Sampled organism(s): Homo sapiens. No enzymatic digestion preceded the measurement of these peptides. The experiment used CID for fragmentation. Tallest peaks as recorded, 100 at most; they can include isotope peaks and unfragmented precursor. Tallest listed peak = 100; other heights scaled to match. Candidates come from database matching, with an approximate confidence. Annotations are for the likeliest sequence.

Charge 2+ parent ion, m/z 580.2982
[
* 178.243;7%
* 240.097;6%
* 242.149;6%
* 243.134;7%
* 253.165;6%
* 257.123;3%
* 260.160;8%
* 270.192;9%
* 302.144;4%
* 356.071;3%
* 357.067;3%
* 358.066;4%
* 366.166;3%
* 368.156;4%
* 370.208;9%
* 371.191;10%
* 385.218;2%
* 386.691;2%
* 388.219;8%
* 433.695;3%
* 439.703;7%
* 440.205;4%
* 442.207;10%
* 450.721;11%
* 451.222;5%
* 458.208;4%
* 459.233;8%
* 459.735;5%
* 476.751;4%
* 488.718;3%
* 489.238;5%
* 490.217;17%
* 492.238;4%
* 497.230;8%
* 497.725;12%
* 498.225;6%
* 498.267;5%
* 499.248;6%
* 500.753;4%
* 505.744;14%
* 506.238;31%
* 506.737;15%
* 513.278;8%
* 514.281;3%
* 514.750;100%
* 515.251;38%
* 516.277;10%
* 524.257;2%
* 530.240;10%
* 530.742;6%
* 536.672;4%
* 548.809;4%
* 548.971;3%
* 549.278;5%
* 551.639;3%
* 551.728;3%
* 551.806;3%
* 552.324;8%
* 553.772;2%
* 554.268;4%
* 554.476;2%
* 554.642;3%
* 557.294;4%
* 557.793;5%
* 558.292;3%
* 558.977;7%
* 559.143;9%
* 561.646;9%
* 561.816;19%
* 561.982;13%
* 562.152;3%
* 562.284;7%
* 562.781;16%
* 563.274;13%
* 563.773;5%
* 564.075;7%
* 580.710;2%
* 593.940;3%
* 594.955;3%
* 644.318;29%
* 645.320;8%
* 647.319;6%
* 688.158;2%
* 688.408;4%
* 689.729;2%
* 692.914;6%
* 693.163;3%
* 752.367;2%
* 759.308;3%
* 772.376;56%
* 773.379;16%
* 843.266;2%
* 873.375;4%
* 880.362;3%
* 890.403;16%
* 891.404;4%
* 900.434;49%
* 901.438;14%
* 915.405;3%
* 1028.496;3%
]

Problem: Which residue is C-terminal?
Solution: Leucine or isoleucine, written L/I.

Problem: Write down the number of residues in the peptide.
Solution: The peptide has 9 residues.

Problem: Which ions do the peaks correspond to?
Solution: 242.149 is y2-H2O, 243.134 is y2-NH3, 253.165 is b2-NH3, 257.123 is internal-QQ, 260.160 is y2, 270.192 is b2, 370.208 is y3-H2O, 371.191 is y3-NH3, 385.218 is b3, 386.691 is b6²⁺, 388.219 is y3, 442.207 is b7-NH3²⁺, 450.721 is b7²⁺, 451.222 is b7²⁺+i, 498.267 is y4-H2O, 499.248 is y4-NH3, 505.744 is b8-H2O²⁺, 506.238 is b8-NH3²⁺, 506.737 is b8-NH3²⁺+i, 513.278 is b4, 514.281 is b4+i, 514.750 is b8²⁺, 515.251 is b8²⁺+i, 516.277 is y4, 644.318 is b5, 645.320 is b5+i, 647.319 is y5, 772.376 is b6, 773.379 is b6+i, 873.375 is y7-NH3, 890.403 is y7, 891.404 is y7+i, 900.434 is b7, 901.438 is b7+i, 1028.496 is b8

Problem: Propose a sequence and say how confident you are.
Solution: IRDQMQQQL
Reliability: firm